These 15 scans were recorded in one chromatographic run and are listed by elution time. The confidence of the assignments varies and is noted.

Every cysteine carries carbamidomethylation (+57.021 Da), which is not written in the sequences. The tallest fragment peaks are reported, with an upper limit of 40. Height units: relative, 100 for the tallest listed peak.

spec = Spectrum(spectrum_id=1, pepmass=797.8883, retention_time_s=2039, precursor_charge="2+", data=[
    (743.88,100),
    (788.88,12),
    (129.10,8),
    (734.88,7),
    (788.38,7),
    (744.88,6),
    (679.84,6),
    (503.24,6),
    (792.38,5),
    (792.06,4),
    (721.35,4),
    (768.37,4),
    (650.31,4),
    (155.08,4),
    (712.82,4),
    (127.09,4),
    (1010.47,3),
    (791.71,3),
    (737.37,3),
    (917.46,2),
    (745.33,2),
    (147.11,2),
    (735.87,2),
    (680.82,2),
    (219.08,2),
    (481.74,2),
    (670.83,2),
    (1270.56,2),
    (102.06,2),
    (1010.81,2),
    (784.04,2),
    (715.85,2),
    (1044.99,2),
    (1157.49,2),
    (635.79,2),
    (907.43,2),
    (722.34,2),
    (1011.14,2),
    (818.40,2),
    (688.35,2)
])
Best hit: unknown

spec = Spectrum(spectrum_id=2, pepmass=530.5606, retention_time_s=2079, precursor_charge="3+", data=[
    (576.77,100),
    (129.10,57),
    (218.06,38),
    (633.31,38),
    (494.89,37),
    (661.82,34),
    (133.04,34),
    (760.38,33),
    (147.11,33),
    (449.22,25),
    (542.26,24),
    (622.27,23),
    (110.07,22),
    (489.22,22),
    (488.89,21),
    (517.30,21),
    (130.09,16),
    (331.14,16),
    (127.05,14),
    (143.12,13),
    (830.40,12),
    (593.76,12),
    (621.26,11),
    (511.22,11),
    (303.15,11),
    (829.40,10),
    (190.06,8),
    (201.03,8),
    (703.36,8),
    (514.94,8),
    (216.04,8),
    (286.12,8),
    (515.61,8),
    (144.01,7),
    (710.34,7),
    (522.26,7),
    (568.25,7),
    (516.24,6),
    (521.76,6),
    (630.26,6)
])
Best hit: no peptide assigned

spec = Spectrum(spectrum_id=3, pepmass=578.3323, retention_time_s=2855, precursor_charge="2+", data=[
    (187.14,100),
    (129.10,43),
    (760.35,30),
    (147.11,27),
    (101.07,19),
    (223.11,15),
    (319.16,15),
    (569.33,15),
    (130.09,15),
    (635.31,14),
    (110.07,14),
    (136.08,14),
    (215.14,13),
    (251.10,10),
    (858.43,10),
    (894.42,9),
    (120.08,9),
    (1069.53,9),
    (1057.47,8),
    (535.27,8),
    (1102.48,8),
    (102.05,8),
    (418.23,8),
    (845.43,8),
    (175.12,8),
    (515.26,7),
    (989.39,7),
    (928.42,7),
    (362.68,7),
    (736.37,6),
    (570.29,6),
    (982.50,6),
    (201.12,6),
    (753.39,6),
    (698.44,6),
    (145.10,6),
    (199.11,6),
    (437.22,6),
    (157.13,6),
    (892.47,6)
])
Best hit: EEAKELPLVK, 60%; or something unlisted, 40%
Interpreted peaks:
147.11,y1
698.44,y6
129.10,y1-H2O
130.09,y1-NH3
892.47,b8-H2O
102.05,a1
569.33,precursor-H2O²⁺
Looks chimeric with: TISYAESHDQALVGDK, 3+, precursor 578.61. Ions: b2 215.14, y3 319.16, y4 418.23, y8 845.43, y9 982.50, y10 1069.53

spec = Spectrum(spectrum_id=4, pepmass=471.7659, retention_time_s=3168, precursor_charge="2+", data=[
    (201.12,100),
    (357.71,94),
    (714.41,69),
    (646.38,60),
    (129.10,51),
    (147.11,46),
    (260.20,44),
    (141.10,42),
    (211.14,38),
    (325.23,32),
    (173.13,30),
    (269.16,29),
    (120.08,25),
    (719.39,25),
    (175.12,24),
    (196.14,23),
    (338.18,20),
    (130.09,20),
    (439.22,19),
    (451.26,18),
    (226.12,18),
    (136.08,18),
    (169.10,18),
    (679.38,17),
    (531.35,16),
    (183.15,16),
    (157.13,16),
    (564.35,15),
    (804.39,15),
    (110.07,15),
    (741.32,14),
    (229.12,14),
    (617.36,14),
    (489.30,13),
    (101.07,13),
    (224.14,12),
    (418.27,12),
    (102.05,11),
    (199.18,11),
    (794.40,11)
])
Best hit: DIPQLTQK, 65%; or DIPDNKLK, 5%; or something unlisted, 30%
Different peptides fit this precursor.
Interpreted peaks (top candidate):
147.11,y1
489.30,y4
617.36,y5
714.41,y6
357.71,y6²⁺
229.12,b2
129.10,y1-H2O
130.09,y1-NH3
201.12,a2
101.07,imm Q
Looks chimeric with: M(+15.99)DDLIYR, 2+, precursor 471.22. Ions: y1 175.12, y2 338.18, y3 451.26, y4 564.35, y5 679.38, y6 794.40

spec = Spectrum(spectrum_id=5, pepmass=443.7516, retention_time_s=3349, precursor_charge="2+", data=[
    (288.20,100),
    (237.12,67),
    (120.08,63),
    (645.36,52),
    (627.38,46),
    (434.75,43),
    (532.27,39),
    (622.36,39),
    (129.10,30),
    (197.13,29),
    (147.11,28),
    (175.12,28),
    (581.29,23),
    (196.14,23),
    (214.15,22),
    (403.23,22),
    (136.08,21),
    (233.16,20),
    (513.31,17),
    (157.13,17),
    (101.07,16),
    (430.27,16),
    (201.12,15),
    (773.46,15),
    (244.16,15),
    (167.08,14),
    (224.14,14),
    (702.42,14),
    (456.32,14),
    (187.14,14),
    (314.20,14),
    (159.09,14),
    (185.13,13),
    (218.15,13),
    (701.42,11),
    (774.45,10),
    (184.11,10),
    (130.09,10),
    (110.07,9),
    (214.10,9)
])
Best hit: QLLEDIR, 95%
Formula: C38H67N11O13; Bonds covered: 5 of 6; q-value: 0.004
Interpreted peaks:
175.12,y1
288.20,y2
403.23,y3
532.27,y4
645.36,y5
224.14,b2-H2O
581.29,b5-H2O
101.07,a1
214.15,a2
434.75,precursor-H2O²⁺

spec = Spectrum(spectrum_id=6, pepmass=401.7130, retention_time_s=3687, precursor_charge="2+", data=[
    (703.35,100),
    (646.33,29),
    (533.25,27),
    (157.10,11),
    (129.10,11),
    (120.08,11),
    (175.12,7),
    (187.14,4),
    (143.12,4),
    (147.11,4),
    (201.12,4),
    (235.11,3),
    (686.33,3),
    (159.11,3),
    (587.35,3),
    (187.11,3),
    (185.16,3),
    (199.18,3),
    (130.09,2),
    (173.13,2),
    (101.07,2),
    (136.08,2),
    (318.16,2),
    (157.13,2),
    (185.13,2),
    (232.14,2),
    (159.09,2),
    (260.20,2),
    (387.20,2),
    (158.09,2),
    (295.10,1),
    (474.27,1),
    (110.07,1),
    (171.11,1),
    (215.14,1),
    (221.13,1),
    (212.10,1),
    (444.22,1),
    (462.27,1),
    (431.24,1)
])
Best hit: unknown

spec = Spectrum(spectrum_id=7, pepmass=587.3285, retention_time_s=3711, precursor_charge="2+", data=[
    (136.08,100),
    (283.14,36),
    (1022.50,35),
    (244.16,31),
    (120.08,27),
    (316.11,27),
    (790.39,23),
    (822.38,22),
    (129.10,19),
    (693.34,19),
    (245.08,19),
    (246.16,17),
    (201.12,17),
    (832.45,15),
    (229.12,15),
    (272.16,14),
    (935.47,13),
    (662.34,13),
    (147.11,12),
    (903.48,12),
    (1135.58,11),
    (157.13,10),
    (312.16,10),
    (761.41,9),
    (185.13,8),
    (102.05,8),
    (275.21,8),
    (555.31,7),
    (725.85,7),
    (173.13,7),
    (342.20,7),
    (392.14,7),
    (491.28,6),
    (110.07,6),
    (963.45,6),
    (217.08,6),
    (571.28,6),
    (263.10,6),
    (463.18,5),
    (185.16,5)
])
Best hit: DLIAVAQTGTGK, 90%
Formula: C50H88N14O18; Bonds covered: 5 of 11; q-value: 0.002
Interpreted peaks:
147.11,y1
662.34,y7
761.41,y8
832.45,y9
229.12,b2
342.20,b3
129.10,y1-H2O
201.12,a2
Looks chimeric with: YFDEALSLESDSEKK, 3+, precursor 587.61. Ions: y2 275.21, y4 491.28, y6 693.34, y7 822.38, y8 935.47, y9 1022.50, y10 1135.58

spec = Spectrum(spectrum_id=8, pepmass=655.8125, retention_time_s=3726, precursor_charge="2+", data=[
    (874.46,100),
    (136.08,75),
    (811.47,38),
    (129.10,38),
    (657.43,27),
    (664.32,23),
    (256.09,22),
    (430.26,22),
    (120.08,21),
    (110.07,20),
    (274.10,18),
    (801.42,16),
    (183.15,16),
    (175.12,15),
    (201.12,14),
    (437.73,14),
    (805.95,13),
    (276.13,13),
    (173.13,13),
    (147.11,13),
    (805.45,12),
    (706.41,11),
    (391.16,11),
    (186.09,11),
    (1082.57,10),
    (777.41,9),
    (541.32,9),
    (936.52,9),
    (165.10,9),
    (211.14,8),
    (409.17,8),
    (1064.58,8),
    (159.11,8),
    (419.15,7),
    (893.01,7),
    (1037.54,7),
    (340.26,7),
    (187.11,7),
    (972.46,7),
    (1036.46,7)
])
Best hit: unknown

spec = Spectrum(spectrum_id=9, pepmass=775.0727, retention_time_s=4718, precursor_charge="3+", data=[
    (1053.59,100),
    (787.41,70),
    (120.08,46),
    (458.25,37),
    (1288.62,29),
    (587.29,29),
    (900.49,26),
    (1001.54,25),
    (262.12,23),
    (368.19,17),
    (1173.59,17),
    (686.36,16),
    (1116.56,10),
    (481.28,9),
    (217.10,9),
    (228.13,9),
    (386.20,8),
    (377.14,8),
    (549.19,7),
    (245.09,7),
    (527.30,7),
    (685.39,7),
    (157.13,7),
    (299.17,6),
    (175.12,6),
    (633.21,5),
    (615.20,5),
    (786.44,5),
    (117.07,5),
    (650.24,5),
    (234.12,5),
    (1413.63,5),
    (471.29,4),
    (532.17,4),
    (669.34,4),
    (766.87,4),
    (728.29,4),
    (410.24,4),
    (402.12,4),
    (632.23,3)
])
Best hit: no confident match
Several fragments fit a peptide of similar m/z: FNDGDTITVEPWR, 2+, precursor 775.37. Ions: y1 175.12, b2 262.12, b3 377.14, y3 458.25, b5 549.19, y4 587.29, b6 650.24, y5 686.36, y6 787.41, y7 900.49, y8 1001.54, y9 1116.56, y10 1173.59, y11 1288.62

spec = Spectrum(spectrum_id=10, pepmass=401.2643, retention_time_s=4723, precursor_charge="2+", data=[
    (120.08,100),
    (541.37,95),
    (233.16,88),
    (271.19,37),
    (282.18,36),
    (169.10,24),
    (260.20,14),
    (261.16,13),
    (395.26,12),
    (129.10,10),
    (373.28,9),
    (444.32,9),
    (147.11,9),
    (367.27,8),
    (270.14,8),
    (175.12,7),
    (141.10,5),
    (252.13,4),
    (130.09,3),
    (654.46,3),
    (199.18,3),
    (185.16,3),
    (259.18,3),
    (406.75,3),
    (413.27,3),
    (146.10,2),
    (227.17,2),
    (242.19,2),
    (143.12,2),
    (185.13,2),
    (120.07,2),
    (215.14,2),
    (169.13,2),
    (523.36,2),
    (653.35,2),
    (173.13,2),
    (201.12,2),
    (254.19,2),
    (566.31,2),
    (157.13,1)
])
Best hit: FLPAILK, 95%
Formula: C41H68N8O8; Bonds covered: 6 of 6; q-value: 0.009
Interpreted peaks:
147.11,y1
260.20,y2
373.28,y3
444.32,y4
541.37,y5
271.19,y5²⁺
654.46,y6
261.16,b2
129.10,y1-H2O
130.09,y1-NH3
242.19,y2-H2O
233.16,a2
141.10,internal-PA-CO
157.13,internal-AI-CO
169.10,internal-PA
185.13,internal-AI
199.18,internal-IL-CO
227.17,internal-IL
282.18,internal-LPA
395.26,internal-LPAI
120.08,imm F

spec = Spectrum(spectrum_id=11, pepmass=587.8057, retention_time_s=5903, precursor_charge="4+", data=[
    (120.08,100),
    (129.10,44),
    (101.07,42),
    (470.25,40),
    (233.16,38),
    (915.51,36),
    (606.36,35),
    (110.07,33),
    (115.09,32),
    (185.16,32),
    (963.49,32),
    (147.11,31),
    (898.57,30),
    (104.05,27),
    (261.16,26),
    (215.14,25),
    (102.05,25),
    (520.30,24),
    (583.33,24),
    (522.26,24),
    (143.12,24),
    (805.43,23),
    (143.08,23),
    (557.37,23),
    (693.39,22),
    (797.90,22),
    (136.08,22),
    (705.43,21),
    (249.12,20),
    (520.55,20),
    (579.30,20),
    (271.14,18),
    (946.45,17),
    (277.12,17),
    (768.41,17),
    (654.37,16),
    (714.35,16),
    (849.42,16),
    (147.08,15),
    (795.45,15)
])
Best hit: none found

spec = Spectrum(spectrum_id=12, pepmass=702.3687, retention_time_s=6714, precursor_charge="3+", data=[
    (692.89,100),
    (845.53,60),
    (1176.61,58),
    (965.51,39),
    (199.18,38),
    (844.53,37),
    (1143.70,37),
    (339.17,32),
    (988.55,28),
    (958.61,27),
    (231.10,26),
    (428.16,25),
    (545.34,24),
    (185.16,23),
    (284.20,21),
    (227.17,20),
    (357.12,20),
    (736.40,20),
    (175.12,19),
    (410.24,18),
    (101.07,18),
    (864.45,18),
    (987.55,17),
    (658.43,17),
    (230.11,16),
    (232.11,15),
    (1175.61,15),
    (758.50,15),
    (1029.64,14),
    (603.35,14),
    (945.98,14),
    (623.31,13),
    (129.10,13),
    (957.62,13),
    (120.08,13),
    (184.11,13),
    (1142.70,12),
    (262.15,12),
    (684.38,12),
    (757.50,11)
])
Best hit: unknown
Several fragments fit a peptide of similar m/z: QMNALSVLGLLSR, 2+, precursor 701.40. Ions: y1 175.12, y2 262.15, y5 545.34, y6 658.43, y7 757.50, y8 844.53, y11 1142.70

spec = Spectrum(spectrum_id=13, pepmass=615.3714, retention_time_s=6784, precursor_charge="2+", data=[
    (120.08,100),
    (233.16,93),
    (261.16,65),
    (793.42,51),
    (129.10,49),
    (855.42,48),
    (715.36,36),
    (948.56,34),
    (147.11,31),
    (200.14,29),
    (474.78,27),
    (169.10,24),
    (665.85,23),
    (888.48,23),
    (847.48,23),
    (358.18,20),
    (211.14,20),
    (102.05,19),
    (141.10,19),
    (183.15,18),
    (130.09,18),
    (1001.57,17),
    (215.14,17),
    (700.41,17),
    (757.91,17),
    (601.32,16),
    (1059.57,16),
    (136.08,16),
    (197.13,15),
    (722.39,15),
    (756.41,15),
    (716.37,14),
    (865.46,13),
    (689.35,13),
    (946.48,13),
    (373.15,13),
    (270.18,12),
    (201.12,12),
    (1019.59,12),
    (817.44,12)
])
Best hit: IPAPLSMLLFK, 50%; or something unlisted, 50%
Interpreted peaks:
147.11,y1
948.56,y8
474.78,y8²⁺
1019.59,y9
211.14,b2
129.10,y1-H2O
130.09,y1-NH3
1001.57,y9-H2O
183.15,a2
120.08,imm F

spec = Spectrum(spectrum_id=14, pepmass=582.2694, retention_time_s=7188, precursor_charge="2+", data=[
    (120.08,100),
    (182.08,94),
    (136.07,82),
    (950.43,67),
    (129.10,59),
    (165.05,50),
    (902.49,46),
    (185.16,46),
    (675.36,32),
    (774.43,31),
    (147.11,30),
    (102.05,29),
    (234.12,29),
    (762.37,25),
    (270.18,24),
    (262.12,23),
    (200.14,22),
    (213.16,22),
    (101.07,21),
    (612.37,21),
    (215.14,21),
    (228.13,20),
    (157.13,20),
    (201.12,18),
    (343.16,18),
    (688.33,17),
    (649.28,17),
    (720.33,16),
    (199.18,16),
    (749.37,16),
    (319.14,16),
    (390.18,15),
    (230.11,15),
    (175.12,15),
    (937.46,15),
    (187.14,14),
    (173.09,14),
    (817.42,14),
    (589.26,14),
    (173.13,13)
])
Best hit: no peptide assigned

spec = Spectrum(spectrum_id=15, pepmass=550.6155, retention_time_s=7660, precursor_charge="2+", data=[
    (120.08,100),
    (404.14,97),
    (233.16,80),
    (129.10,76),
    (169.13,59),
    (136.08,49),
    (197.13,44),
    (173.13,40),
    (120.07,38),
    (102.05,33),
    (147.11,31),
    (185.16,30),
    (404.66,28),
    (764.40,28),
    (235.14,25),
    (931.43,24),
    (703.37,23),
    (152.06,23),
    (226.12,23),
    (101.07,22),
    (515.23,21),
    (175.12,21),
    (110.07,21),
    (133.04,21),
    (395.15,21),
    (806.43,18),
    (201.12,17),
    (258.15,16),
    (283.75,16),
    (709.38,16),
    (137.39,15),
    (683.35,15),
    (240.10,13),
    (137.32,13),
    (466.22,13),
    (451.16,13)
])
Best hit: none found

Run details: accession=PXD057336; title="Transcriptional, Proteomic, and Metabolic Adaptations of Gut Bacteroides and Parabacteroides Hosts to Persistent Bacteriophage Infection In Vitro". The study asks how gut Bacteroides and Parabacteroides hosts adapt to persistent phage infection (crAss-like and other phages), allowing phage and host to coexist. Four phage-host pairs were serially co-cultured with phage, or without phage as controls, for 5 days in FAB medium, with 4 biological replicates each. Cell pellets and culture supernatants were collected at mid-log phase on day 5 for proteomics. Proteins were cut into peptides with trypsin. Which instrument and fragmentation? Orbitrap Exploris 480 and HCD.